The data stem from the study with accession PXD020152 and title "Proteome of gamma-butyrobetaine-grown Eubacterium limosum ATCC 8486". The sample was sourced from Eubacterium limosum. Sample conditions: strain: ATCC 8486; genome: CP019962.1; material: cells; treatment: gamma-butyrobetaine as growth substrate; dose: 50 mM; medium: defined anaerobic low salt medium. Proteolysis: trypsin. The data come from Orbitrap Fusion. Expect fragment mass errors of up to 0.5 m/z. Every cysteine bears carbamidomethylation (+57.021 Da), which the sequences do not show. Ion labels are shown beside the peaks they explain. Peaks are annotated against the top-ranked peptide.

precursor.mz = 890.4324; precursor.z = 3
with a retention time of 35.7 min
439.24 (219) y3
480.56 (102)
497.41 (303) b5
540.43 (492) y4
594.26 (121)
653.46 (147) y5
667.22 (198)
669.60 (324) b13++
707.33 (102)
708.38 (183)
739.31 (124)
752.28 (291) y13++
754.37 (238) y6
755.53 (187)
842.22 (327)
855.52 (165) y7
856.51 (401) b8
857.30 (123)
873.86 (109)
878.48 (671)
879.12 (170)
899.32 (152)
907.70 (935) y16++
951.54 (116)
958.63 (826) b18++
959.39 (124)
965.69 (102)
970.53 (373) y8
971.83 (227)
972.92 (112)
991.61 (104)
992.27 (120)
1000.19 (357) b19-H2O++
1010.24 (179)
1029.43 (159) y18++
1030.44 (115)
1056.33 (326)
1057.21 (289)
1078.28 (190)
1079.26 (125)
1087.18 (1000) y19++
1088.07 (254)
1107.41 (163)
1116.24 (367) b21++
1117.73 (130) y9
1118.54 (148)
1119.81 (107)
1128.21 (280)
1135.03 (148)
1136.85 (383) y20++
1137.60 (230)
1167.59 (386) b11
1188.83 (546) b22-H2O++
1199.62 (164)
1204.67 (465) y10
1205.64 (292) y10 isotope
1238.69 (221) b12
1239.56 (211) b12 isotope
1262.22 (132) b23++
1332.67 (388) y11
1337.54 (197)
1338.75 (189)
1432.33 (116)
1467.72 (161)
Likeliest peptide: GINLVDDEPDVAVQSFDTTLTYEK
Reliability: very high, 99%
Elemental formula: C117H181N27O44; Calculated mass: 2668.2756 Da; Error: -0.1 ppm; Neutral mass: 2668.275 Da; Order not fixed by the main ion series: G1-L4, D7-E8, P9-V11, Y22-E23